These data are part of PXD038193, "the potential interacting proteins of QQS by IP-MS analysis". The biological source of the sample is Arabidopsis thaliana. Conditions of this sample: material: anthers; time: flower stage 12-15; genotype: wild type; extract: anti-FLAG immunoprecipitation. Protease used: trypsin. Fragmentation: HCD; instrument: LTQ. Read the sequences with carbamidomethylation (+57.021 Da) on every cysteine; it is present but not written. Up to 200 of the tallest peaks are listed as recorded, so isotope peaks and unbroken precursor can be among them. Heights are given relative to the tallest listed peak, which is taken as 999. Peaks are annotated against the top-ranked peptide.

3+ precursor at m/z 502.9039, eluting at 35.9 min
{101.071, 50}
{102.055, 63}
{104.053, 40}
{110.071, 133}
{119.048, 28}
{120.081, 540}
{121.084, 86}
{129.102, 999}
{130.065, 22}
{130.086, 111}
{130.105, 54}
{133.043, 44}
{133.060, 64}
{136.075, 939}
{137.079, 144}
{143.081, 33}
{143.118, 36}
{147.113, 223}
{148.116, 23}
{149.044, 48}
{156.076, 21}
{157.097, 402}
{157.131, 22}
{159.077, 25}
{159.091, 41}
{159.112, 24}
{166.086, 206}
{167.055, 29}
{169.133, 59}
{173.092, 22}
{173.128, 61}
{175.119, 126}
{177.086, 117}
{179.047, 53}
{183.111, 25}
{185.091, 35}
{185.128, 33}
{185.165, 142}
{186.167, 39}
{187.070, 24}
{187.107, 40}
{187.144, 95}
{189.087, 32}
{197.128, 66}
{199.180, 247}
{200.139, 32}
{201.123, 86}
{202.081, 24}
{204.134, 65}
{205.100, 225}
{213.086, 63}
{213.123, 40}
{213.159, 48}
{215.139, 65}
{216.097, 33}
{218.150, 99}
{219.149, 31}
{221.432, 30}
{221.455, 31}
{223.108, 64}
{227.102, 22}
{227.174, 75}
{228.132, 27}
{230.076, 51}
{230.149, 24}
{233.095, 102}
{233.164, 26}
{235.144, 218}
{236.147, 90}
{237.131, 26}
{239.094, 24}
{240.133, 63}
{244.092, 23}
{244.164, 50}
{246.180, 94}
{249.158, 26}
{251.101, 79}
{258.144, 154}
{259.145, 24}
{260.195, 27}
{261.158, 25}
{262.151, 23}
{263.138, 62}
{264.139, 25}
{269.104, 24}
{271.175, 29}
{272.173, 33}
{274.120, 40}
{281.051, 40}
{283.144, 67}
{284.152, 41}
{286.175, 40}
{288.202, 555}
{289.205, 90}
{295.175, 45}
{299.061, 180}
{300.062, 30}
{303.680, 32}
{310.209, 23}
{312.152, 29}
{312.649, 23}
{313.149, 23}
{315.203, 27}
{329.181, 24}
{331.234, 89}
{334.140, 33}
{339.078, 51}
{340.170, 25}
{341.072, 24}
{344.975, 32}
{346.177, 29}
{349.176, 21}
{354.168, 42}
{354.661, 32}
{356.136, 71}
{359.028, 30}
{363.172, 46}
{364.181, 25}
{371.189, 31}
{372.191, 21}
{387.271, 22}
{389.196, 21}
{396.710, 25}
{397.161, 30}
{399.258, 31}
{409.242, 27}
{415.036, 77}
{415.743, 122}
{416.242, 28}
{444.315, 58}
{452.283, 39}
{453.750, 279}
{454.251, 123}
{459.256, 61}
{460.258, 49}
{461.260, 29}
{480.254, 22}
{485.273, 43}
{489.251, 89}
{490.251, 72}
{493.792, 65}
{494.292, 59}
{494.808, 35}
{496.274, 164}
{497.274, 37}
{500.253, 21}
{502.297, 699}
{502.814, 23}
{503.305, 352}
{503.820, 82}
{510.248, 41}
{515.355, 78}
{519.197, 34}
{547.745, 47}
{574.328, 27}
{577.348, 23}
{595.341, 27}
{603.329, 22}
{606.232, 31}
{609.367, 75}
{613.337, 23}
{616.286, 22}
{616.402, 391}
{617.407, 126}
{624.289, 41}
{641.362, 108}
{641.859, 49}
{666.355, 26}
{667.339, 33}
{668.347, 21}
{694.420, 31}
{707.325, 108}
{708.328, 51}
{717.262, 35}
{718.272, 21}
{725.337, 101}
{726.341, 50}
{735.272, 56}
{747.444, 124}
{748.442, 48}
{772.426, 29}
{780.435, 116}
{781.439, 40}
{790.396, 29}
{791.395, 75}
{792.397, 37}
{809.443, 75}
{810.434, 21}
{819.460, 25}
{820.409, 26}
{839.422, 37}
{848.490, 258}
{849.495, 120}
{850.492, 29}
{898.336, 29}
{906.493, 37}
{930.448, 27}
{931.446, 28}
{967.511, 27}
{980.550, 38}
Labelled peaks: 147.113 is y1 +K, 246.180 is y2 +V, 409.242 is y3 +Y, 496.274 is y4 +S, 609.367 is y5 +L, 772.426 is y6 +Y, 356.136 is b3 +SMH, 519.197 is b4 +Y, 606.232 is b5 +S, 735.272 is b6 +E, 898.336 is b7 +Y, 129.102 is y1-H2O, 130.086 is y1-NH3, 251.101 is b4-H2O^2, 717.262 is b6-H2O, 102.055 is imm E, 104.053 is imm M, 110.071 is imm H, 136.075 is imm Y, 130.105 is y1-H2O M+1, 137.079 is imm Y M+1, 148.116 is y1 M+1, 497.274 is y4 M+1, 718.272 is b6-H2O M+1
Top candidate: SMHYSEYLSYVK [highly likely]
Chemical formula: C69H99N15O21S; Error: +2.5 ppm; Matched intensity: 22%; Protein match: Uncharacterized protein At2g38710 (At2g38710, Q9ZVJ2); Organism: Arabidopsis thaliana; Observed mass: 1505.690 Da; Specificity: one end was not made by the enzyme